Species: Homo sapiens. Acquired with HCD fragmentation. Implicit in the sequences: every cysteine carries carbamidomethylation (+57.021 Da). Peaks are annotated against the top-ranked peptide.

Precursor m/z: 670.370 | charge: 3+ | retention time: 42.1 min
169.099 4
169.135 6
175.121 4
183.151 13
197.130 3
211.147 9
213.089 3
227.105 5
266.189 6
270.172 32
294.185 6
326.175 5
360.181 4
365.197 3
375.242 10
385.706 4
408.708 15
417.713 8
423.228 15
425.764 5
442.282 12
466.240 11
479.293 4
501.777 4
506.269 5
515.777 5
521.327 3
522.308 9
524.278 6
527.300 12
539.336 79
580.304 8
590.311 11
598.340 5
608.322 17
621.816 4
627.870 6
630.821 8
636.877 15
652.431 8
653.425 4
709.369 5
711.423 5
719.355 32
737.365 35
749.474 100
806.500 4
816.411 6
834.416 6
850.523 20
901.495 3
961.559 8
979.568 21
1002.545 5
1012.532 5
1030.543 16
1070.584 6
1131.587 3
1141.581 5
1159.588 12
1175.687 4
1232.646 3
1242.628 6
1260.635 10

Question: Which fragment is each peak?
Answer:
y1: 175.121
y4: 442.282
y5: 539.336
y5 2+: 270.172
y7: 749.474
y7 2+: 375.242
y8: 850.523
y8 2+: 425.764
y9: 979.568
y11: 1175.687
y12 2+: 636.877
b2: 227.105
b5: 608.322
b6: 737.365
b7: 834.416
b7 2+: 417.713
b8 2+: 466.240
b9: 1030.543
b9 2+: 515.777
b10: 1159.588
b11: 1260.635
b11 2+: 630.821
y5-NH3: 522.308
y9-H2O: 961.559
y12-H2O 2+: 627.870
b3-H2O: 365.197
b5-H2O: 590.311
b6-H2O: 719.355
b6-H2O 2+: 360.181
b7-H2O: 816.411
b7-H2O 2+: 408.708
b9-H2O: 1012.532
b10-H2O: 1141.581
b11-H2O: 1242.628
b11-H2O 2+: 621.816
a6: 709.369
a9: 1002.545
a10: 1131.587
a11: 1232.646
internal PV-CO: 169.135
internal PL-CO: 183.151
internal PV: 197.130
internal PL: 211.147
internal PPV: 294.185
internal PVE: 326.175
internal EPPV: 423.228
internal PPVET: 524.278

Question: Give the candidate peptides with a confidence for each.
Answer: EPRPQEPPVETPLPPGLR (0.99)

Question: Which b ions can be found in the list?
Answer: b2, b5, b6, b7, b8, b9, b10 and b11.

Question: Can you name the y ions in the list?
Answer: y1, y4, y5, y7, y8, y9, y11 and y12.

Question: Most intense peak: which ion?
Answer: That's y7 at m/z 749.474, in other words the last 7 residues (PLPPGLR), charge 1+.